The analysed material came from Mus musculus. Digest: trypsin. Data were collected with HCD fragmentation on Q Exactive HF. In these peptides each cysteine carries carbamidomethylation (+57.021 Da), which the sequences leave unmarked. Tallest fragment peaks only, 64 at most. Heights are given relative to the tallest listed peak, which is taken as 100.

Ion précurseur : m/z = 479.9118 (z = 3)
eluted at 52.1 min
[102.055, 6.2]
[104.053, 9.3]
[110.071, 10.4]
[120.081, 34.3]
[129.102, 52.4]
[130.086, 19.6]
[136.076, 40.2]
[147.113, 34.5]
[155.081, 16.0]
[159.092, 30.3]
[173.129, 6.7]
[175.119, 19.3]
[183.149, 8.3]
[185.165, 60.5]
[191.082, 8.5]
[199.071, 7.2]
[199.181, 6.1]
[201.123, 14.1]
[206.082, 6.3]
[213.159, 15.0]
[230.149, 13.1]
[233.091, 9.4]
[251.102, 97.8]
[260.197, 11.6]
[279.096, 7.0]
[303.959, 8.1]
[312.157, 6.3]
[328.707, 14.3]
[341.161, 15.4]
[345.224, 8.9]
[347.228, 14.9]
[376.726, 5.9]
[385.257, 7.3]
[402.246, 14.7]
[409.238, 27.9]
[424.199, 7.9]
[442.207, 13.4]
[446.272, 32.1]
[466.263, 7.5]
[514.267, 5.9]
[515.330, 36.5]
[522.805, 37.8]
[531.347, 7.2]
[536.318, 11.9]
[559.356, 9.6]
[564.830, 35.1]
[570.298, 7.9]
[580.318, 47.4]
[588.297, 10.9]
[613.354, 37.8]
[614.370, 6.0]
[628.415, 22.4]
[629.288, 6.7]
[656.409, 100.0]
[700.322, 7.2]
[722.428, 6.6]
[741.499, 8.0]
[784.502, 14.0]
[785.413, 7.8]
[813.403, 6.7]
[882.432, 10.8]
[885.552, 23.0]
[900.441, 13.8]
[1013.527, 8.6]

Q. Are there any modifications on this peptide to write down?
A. Nope.

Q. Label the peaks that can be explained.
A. y1 at 147.113, y2 at 260.197, y3 at 347.228, y5 at 531.347, y8++ at 466.263, y9++ at 522.805, y10++ at 580.318, b2 at 279.096, y1-H2O at 129.102, y1-NH3 at 130.086, a2 at 251.102, imm. E at 102.055, imm. Y at 136.076

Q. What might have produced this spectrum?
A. DYDLREDAISIK
Posterior probability: 99%
Looks chimeric with: LVPGWTKPITIGR (3+), giving y1 at 175.119, b2 at 213.159, y3 at 345.224, y4 at 446.272, y5 at 559.356, y6 at 656.409, y7 at 784.502, y8 at 885.552